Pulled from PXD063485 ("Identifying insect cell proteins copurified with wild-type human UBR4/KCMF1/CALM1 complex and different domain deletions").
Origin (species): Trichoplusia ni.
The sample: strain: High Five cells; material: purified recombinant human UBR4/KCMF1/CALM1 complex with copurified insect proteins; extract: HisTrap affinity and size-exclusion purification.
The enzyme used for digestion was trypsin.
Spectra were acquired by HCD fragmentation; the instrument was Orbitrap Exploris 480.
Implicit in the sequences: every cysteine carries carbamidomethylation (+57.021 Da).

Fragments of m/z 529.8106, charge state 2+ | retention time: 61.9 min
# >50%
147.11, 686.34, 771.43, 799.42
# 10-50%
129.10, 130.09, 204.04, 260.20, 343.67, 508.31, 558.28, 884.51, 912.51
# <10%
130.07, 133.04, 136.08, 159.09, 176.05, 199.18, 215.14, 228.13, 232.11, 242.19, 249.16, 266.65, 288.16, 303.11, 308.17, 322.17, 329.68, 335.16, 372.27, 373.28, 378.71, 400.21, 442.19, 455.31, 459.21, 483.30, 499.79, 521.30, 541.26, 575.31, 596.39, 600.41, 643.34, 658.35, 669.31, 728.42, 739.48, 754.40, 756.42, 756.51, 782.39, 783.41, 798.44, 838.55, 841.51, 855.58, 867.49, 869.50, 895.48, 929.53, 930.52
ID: [+43.0058]-CVRVQLIK (probable, 90%)
Modified residues: carbamylation on the N-terminus; Chemical formula: C45H83N15O12S; Theoretical neutral mass: 1057.6066 Da; Mass error: +0.0 ppm; Share of listed intensity explained: 85%; Bond coverage: 7 of 7; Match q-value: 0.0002; Species: Trichoplusia ni; Neutral mass: 1057.607 Da; Order taken from the database: none
Interpreted peaks: y1 = 147.11, y2 = 260.20, y3 = 373.28, y5 = 600.41, y6 = 756.51, y7 = 855.58, b1 = 204.04, b2 = 303.11, b3 = 459.21, b4 = 558.28, b5 = 686.34, b5++ = 343.67, b6 = 799.42, b6++ = 400.21, b7 = 912.51, y1-H2O = 129.10, y1-NH3 = 130.09, y2-H2O = 242.19, y6-NH3 = 739.48, y7-NH3 = 838.55, b3-NH3 = 442.19, b4-NH3 = 541.26, b5-NH3 = 669.31, b5-NH3++ = 335.16, b6-NH3 = 782.39, b7-NH3 = 895.48, a1 = 176.05, a5 = 658.35, a6 = 771.43, a7 = 884.51, parent-NH3++ = 521.30, int. VQ = 228.13, int. VRVQ = 483.30, immonium C(cam) = 133.04